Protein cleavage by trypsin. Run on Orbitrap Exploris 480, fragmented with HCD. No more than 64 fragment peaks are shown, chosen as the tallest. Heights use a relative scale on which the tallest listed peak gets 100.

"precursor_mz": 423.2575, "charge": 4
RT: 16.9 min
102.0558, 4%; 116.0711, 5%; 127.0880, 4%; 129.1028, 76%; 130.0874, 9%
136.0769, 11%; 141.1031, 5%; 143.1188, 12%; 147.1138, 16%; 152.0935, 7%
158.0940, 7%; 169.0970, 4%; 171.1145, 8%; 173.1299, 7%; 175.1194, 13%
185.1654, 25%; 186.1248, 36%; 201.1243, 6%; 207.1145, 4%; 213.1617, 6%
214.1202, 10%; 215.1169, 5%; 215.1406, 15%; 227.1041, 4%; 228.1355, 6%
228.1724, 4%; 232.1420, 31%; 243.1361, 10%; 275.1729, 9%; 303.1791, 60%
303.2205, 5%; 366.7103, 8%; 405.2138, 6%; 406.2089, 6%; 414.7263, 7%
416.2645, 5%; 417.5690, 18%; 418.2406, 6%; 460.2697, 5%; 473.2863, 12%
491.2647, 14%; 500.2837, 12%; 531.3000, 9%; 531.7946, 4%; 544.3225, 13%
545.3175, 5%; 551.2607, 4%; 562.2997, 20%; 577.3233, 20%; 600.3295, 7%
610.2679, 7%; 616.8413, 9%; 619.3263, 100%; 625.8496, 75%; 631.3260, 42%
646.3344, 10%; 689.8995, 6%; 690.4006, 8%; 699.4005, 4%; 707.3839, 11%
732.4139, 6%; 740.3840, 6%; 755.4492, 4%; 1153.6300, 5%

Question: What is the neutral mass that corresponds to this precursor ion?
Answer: Using (m/z − 1.00728) × 4, the mass is 1689.001 Da.

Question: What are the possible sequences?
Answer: {"VLVKPPTAELRPNQK": "99%"}

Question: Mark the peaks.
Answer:
129.1028,y1-H2O
625.8496,y11²⁺
185.1654,a2
577.3233,y10²⁺
417.5690,y11³⁺
147.1138,y1
616.8413,y11-H2O²⁺
275.1729,y2
130.0874,y1-NH3
690.4006,y12²⁺ M+1
213.1617,b2
689.8995,y12²⁺
460.2697,y12³⁺
1153.6300,y10
102.0558,imm E
755.4492,y6